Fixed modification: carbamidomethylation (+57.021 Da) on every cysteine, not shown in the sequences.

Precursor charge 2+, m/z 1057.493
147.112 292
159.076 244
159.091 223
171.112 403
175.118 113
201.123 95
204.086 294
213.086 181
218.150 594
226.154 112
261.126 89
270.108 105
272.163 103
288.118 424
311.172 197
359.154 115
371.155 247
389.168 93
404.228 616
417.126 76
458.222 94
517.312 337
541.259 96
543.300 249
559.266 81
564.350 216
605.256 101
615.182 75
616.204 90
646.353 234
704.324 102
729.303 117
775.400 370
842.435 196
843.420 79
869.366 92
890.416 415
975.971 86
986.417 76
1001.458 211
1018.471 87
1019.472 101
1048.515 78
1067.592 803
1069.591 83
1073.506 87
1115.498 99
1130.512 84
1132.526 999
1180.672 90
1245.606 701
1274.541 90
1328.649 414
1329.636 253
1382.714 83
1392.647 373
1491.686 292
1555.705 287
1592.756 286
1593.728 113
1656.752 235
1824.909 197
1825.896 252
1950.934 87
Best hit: AVTGETYM(+15.99)INQDEELWAK (prob. 99%)
Molecular formula: C92H140N22O33S
Matched intensity: 64%
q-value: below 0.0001
Neutral mass: 2112.971 Da
Order taken from the database: A1-V2, G4-E5
Matched peaks:
* 147.112 = y1
* 159.076 = int TG
* 159.091 = imm(W)
* 171.112 = b2
* 201.123 = y2-NH3
* 218.150 = y2
* 261.126 = int M(+15.99)I
* 270.108 = int TGE-H2O
* 272.163 = b3
* 288.118 = int TGE
* 311.172 = b4-H2O
* 389.168 = int TGET
* 404.228 = y3
* 458.222 = b5
* 517.312 = y4
* 541.259 = b6-H2O
* 559.266 = b6
* 646.353 = y5
* 704.324 = b7-H2O
* 775.400 = y6
* 869.366 = b8
* 890.416 = y7
* 1001.458 = y8-NH3
* 1018.471 = y8
* 1019.472 = y8 M+1
* 1115.498 = y9-NH3
* 1132.526 = y9
* 1245.606 = y10
* 1328.649 = y11-CH4SO
* 1392.647 = y11
* 1555.705 = y12
* 1592.756 = y13-CH4SO
* 1656.752 = y13

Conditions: This one is from Dreissena polymorpha. Digestion was done with trypsin. Instrument of acquisition: Q Exactive.